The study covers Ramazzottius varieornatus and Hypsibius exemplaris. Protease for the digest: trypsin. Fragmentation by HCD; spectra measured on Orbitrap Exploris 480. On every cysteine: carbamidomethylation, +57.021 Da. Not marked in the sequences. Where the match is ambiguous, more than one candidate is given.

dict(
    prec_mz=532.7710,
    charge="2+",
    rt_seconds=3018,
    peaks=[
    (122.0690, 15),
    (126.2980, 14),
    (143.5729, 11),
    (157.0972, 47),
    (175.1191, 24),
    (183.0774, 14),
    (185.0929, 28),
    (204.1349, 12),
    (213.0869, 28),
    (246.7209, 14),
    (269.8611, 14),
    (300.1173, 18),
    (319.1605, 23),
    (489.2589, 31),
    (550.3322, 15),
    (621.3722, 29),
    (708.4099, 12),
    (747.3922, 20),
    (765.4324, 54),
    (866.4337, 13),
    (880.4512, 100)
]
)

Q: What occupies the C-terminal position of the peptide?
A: Arginine (R).

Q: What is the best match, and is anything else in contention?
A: SPDGSAVYLR, 99%

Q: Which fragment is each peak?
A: 157.0972 -> a(2), 175.1191 -> y(1), 185.0929 -> b(2), 213.0869 -> internal-PD, 300.1173 -> b(3), 489.2589 -> y(9)++, 550.3322 -> y(4), 621.3722 -> y(5), 708.4099 -> y(6), 765.4324 -> y(7), 880.4512 -> y(8)

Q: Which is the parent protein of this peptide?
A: Cytoplasmic aconitate hydratase (BV898_09679, A0A1W0WLW5, Hypsibius exemplaris), residues 583 to 592.